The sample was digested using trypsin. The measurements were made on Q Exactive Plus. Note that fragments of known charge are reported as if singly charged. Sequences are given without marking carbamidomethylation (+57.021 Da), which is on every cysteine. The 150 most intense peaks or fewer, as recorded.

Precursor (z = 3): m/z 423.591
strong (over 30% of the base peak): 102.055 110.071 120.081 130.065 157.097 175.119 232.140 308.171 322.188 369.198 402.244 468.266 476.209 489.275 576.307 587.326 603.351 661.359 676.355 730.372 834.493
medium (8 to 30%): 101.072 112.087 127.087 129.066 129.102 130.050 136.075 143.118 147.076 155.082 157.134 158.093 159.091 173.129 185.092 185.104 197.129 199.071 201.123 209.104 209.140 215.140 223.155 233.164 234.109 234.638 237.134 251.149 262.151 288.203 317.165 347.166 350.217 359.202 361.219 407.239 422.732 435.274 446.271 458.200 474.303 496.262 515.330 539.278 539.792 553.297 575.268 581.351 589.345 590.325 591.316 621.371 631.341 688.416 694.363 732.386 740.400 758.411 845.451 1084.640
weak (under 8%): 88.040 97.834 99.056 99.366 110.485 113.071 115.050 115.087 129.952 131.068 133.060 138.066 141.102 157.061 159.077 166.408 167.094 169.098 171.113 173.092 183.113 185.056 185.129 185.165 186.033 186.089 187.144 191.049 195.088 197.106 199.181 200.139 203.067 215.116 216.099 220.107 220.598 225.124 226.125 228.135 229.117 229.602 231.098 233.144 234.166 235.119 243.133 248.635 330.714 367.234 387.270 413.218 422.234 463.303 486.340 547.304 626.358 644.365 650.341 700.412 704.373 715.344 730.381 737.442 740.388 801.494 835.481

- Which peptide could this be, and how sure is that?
  IAHLPGVIVHGR (prob. 99%)

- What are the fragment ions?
  232.140 -> y2 | 110.071 -> immonium H | 834.493 -> y8 | 175.119 -> y1 | 468.266 -> y4 | 369.198 -> y3 | 322.188 -> b3 | 688.416 -> b7 | 581.351 -> y5 | 158.093 -> y1-NH3 | 407.239 -> internal IVHG | 157.134 -> a2 | 1084.640 -> y10 | 185.104 -> y3^2 | 234.638 -> y4^2 | 435.274 -> b4 | 589.345 -> b6 | 350.217 -> internal IVH | 112.087 -> immonium R-NH3 | 367.234 -> internal LPGV | 737.442 -> y7 | 233.144 -> y2 13C | 215.116 -> y2-NH3 | 185.129 -> b2 | 801.494 -> b8

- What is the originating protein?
  Proline iminopeptidase (pip, A0A069Q9Y7), residues 252 to 263 (not unique: other genes encoding it, 1).